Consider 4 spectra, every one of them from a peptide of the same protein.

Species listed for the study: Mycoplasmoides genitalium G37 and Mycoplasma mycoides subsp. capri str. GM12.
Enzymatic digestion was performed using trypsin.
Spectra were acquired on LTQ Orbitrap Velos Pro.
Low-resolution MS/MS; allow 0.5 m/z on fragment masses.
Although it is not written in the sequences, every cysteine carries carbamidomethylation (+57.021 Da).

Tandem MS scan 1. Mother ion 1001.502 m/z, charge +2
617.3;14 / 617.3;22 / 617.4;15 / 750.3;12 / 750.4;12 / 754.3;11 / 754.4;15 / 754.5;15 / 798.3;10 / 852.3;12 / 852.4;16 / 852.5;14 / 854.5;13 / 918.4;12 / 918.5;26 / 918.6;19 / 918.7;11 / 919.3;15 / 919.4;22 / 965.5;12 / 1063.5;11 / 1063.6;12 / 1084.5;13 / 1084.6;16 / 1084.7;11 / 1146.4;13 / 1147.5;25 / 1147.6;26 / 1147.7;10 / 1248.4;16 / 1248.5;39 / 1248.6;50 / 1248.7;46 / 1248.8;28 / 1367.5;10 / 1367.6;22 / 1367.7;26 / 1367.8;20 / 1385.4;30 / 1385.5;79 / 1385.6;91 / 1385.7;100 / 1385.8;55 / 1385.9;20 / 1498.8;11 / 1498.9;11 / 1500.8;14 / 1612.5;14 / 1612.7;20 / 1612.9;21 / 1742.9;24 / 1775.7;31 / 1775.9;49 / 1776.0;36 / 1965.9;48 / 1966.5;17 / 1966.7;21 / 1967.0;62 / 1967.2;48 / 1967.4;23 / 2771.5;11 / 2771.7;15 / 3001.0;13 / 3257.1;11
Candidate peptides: {"LLYNIHTNDWDDELLK": 0.99}
Fragment assignments: 1385.7 is y11, 1248.6 is y10, 1775.9 is y14, 1147.6 is y9, 918.5 is y7, 1742.9 is b14, 1612.9 is y13, 1084.6 is b9, 754.4 is b6, 617.3 is y5 or b5, 1500.8 is b12, 750.3 is y12++, 1498.9 is y12, 1367.5 is b11-H2O or y11-H2O

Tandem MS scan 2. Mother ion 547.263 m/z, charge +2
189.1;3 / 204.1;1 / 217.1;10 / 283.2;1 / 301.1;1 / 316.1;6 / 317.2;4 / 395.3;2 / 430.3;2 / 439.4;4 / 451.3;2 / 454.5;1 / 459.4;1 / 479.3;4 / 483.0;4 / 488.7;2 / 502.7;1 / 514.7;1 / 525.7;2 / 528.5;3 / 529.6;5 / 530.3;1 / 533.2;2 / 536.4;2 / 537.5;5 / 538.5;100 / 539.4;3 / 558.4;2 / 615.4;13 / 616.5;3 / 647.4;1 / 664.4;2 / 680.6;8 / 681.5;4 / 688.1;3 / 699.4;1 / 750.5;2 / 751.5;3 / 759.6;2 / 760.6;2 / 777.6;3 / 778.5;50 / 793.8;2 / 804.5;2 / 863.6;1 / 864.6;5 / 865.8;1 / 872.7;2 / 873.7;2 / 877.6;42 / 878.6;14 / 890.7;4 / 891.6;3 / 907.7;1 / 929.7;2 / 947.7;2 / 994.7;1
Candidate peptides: {"SEVYGYTFK": 0.99}
Fragment assignments: 538.5 is p-H2O++, 778.5 is y6, 877.6 is y7, 878.6 is y7 13C, 615.4 is y5, 217.1 is b2, 316.1 is b3, 479.3 is b4, 439.4 is y7++, 189.1 is a2, 616.5 is y5 13C

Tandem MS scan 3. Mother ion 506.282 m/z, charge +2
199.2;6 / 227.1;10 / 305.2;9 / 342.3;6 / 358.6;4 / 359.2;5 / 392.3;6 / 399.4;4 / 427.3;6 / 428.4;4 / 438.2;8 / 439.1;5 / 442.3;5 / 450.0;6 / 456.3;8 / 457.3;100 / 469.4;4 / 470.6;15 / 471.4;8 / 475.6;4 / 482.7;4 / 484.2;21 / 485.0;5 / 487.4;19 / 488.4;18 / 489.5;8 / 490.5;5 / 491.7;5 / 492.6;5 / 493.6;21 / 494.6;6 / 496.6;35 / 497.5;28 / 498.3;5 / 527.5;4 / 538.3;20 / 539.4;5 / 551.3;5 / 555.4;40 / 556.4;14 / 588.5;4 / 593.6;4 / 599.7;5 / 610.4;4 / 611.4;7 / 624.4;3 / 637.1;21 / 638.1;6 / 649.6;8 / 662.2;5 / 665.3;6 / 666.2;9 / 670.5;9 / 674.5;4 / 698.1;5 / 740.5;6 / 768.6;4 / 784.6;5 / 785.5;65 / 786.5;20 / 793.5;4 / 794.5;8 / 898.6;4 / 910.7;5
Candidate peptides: {"ILDNVPNAR": 0.99}
Fragment assignments: 457.3 is y4, 785.5 is y7, 555.4 is b5, 538.3 is b5-NH3, 786.5 is y7 13C, 556.4 is y5, 227.1 is b2, 670.5 is y6, 438.2 is b4-H2O, 456.3 is b4, 199.2 is a2, 898.6 is y8, 624.4 is a6

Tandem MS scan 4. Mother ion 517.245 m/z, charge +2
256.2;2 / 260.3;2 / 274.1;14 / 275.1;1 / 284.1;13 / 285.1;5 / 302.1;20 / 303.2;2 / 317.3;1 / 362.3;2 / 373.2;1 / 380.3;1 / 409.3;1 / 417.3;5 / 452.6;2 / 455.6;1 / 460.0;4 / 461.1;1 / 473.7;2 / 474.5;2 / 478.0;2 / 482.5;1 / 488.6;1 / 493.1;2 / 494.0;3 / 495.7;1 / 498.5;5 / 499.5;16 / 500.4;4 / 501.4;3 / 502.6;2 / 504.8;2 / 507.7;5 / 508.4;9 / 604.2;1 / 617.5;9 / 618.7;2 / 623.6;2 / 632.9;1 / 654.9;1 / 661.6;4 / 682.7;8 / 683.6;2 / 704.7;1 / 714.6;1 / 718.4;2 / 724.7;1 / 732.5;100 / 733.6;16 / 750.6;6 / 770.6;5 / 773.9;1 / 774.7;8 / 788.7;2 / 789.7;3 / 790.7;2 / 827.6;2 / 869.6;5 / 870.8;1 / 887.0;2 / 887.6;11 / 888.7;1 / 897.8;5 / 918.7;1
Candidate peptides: {"DWDDELLK": 0.99}
Fragment assignments: 732.5 is y6, 302.1 is b2, 733.6 is y6 13C, 274.1 is a2, 284.1 is b2-H2O, 887.6 is b7, 508.4 is p-H2O++, 617.5 is y5, 774.7 is b6, 869.6 is b7-H2O, 417.3 is b3, 460.0 is y7++, 870.8 is b7-H2O 13C, 888.7 is b7 13C

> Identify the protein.
Glycerol kinase (glpK, Q6MTY7, Mycoplasma mycoides).

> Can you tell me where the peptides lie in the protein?
ILDNVPNAR (145-153), LLYNIHTNDWDDELLK (191-206), DWDDELLK (199-206), SEVYGYTFK (222-230).

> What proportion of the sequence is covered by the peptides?
Covered residues: 34/505 (7%).